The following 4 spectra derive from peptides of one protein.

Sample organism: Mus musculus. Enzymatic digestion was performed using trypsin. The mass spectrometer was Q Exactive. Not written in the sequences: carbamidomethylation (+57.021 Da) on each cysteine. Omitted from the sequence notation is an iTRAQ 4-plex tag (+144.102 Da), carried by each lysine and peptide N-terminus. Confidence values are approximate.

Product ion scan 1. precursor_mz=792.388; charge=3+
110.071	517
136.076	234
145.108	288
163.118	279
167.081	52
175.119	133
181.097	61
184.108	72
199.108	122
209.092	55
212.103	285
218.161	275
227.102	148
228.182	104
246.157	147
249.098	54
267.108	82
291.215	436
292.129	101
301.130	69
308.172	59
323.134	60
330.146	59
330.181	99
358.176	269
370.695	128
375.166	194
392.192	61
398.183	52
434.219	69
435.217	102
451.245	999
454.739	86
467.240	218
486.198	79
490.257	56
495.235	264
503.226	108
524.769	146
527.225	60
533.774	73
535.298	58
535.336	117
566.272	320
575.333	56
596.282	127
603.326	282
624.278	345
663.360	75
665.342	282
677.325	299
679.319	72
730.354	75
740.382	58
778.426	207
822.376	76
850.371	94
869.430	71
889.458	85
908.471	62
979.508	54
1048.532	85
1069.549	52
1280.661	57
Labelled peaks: y1 291.215, y2 451.245, y3 566.272, y4 665.342, y5 778.426, y7 1069.549, b1 246.157, b4 603.326, b5 740.382, b5(2+) 370.695, b6 869.430, b6(2+) 435.217, y2-NH3 434.219, y6-NH3 889.458, a1 218.161, a4 575.333, PN-CO internal 184.108, EP-CO internal 199.108, EP-H2O internal 209.092, PN internal 212.103, EP internal 227.102, HE-H2O internal 249.098, HE internal 267.108, YQ internal 292.129, YH internal 301.130, PPY internal 358.176, PNY internal 375.166, PYH internal 398.183, PPYH internal 495.235, PNYQ internal 503.226, PYHE internal 527.225, PPYHE internal 624.278, Imm-H 110.071, Imm-Y 136.076, cleaved tag 145.108
Top hit: TPPYHEPEPNYQIVN[Deamidated]CK
Confidence: 99%
Alternatives: n/a

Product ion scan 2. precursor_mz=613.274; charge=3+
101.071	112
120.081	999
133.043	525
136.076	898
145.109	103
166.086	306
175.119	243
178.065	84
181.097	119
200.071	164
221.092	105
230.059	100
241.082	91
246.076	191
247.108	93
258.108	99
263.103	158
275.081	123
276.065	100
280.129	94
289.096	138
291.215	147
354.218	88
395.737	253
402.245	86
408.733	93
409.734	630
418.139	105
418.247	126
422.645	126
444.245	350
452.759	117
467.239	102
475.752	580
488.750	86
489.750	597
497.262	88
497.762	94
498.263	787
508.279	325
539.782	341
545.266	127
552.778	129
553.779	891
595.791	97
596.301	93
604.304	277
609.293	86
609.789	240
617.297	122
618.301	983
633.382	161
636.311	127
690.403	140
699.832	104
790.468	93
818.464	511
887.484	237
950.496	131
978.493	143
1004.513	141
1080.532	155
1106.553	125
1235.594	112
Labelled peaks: y1 166.086, y2 280.129, b3 633.382, b4 690.403, b5 818.464, b5(2+) 409.734, b6 978.493, b6(2+) 489.750, b7 1106.553, b7(2+) 553.779, b8 1235.594, b8(2+) 618.301, b9(2+) 699.832, y2-NH3 263.103, b7-NH3(2+) 545.266, b8-H2O(2+) 609.293, b8-NH3(2+) 609.789, a5 790.468, a6 950.496, QE internal 258.108, CN internal 275.081, QC internal 289.096, CQE internal 418.139, Imm-Q 101.071, Imm-F 120.081, Imm-C(cam) 133.043, Imm-Y 136.076, cleaved tag 145.109
Top hit: KSEGQCQEYCNF
Confidence: 99%
Alternatives: n/a

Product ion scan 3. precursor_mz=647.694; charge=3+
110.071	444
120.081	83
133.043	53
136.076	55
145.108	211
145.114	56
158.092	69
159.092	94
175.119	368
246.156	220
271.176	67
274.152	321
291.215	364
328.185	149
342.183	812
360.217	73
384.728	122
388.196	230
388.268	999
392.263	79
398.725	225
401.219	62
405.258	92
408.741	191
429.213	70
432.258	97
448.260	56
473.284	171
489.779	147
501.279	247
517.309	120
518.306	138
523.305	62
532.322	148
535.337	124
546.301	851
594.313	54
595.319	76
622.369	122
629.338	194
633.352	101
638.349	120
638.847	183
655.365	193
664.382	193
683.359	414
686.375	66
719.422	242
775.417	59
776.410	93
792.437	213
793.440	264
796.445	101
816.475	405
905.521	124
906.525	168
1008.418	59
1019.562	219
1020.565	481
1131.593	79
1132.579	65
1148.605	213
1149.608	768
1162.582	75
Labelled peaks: y1 291.215, y2 388.268, y3 535.337, y4 622.369, y5 719.422, y5(2+) 360.217, y6 816.475, y6(2+) 408.741, b3 432.258, b4 546.301, b5 683.359, b5(2+) 342.183, b6 796.445, b6(2+) 398.725, b7(2+) 448.260, y3-NH3 518.306, b8-H2O(2+) 489.779, a5 655.365, PPSF internal 429.213, Imm-H 110.071, Imm-F 120.081, cleaved tag 145.108
Top hit: SSINHLVTEPPSFPK
Confidence: 99%
Alternatives: n/a

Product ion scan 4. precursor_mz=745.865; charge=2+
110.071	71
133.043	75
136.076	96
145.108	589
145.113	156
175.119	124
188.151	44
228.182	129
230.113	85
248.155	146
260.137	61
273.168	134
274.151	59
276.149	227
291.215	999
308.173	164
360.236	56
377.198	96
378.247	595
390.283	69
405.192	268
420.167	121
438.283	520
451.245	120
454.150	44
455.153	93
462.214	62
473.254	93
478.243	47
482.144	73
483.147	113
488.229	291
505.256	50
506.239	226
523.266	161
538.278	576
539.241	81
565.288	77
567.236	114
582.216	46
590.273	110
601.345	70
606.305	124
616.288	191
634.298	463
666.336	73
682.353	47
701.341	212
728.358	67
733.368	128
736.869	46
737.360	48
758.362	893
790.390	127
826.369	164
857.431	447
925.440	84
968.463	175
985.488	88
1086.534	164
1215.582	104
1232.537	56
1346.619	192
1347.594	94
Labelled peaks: y1 291.215, y2 378.247, y3 538.278, y4 701.341, y5 758.362, y6 857.431, y7 985.488, y8 1086.534, y9 1215.582, b1 276.149, b2 405.192, b3 506.239, b4 634.298, b5 733.368, b6 790.390, y2-H2O 360.236, y7-NH3 968.463, b3-H2O 488.229, b4-H2O 616.288, a1 248.155, a2 377.198, a3 478.243, a4 606.305, TQ internal 230.113, Imm-C(cam) 133.043, Imm-Y 136.076, cleaved tag 145.108
Top hit: METQVGYCSK
Confidence: 99%
Alternatives: n/a

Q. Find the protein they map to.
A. Sperm-associated antigen 11B (Spag11b, Q3UW43).

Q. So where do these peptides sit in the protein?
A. SSINHLVTEPPSFPK (26-40), TPPYHEPEPNYQIVNCK (65-81), KSEGQCQEYCNF (82-93), METQVGYCSK (94-103).

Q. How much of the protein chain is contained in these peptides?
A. They cover 54 of 113 residues (48%).